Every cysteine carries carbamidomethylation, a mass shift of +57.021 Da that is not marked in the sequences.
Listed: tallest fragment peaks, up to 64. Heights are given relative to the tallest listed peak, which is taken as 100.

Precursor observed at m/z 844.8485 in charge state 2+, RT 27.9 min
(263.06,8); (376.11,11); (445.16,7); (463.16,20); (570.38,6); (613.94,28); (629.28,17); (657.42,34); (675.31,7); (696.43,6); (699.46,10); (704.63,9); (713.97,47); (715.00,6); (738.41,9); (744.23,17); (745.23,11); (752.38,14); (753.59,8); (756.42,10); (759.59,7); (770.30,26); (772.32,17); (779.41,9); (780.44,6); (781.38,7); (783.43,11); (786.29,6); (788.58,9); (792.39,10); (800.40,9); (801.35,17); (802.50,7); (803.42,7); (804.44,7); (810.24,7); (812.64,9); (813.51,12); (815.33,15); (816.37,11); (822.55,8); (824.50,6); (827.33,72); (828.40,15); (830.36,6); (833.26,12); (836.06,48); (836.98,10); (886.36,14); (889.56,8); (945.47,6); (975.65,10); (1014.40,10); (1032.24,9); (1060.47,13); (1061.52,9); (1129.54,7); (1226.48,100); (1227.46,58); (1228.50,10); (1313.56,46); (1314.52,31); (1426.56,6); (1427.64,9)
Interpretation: MMLSPDQAADSDHPSS
Probability correct: 0.99
Competing matches: none
Mods: none | Calculated mass: 1687.6818 Da | Bond coverage: 10 of 15 | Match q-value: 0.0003 | Order not shown by the fragments: P5-D6, S11-S15
Fragment annotation:
m/z 629.28: y6
m/z 744.23: y7 +D
m/z 815.33: y8 +A
m/z 886.36: y9 +A
m/z 1014.40: y10 +Q
m/z 1226.48: y12 +PD
m/z 613.94: y12 2+
m/z 1313.56: y13 +S
m/z 657.42: y13 2+
m/z 1426.56: y14 +L
m/z 713.97: y14 2+
m/z 779.41: y15 2+ +M
m/z 263.06: b2 +MM
m/z 376.11: b3 +L
m/z 463.16: b4 +S
m/z 675.31: b6 +PD
m/z 945.47: b9 +QAA
m/z 1060.47: b10 +D
m/z 792.39: b15 2+
m/z 770.30: y15-H2O 2+
m/z 445.16: b4-H2O
m/z 786.29: b7-NH3
m/z 836.06: prec-H2O 2+
m/z 1061.52: b10 isotope
m/z 1227.46: y12 isotope
m/z 1314.52: y13 isotope

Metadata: Recorded for this sample: run type: standard; material: synthetic tryptic peptide pool. Mass spectrometer: Orbitrap Fusion ETD. Fragmentation method: CID. Fragment masses are of low resolution, good to about 0.5 m/z. The sample consists of synthetic peptides.